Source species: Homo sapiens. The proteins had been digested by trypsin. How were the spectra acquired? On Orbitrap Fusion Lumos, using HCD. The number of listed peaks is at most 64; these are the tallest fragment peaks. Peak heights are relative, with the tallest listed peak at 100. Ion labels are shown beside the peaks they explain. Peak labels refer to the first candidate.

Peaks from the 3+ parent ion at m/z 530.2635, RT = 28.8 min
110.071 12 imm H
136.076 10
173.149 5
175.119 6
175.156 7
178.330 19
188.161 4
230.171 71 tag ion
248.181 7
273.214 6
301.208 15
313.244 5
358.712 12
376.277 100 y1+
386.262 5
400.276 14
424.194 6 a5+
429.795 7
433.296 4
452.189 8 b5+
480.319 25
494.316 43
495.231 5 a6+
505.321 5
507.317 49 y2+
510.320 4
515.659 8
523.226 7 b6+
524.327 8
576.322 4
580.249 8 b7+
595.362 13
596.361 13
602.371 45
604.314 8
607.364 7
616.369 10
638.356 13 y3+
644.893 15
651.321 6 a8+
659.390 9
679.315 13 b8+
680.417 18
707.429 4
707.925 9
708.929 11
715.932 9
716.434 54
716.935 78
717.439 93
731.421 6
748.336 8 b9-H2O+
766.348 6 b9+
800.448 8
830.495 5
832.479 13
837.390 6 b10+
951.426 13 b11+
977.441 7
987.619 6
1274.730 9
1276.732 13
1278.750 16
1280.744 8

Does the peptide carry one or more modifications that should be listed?
Yes, namely a TMT 6/10/11-plex tag on K14.

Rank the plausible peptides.
ADAGHAGVSANMMK(+229.16)
P(correct): 99%

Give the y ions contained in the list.
y1, y2 and y3.

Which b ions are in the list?
b5, b6, b7, b8, b9, b10 and b11.

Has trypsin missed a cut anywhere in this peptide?
No missed cleavages.

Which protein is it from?
Spindlin-1 (SPIN1, Q9Y657), residues 15 to 28.